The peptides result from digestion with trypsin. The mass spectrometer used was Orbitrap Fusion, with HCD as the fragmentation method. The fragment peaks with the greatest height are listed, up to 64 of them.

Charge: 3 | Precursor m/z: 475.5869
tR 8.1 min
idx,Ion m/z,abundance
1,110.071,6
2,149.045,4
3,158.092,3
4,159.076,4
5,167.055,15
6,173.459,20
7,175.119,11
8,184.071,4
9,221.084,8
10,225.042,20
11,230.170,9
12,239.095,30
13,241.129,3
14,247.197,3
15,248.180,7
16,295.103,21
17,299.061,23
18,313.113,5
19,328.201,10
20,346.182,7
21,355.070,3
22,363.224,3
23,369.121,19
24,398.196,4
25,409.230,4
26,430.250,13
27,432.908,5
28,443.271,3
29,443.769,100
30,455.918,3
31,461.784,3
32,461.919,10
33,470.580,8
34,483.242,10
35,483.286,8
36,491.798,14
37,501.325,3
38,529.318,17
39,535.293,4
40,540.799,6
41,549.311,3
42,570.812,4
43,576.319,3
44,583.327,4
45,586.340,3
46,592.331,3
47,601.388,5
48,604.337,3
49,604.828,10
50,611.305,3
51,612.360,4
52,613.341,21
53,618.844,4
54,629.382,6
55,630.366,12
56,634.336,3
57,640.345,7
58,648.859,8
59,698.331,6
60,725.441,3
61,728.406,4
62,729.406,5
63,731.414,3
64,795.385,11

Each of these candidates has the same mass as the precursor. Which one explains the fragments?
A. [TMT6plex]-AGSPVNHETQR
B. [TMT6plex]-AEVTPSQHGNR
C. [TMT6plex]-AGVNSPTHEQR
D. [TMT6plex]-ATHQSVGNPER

Choose B, [TMT6plex]-AEVTPSQHGNR. Count of matched b and y ions: 1 for A, 10 for B, 1 for C and 1 for D.

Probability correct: 99%
Fragment matches: 110.071 [H immonium]; 158.092 [y1-NH3+]; 175.119 [y1+]; 230.170 [intact tag]; 346.182 [y3+]; 398.196 [y7++]; 430.250 [b2+]; 483.242 [y4+]; 501.325 [a3+]; 529.318 [b3+]; 611.305 [y5+]; 612.360 [b4-H2O+]; 630.366 [b4+]; 698.331 [y6+]; 795.385 [y7+]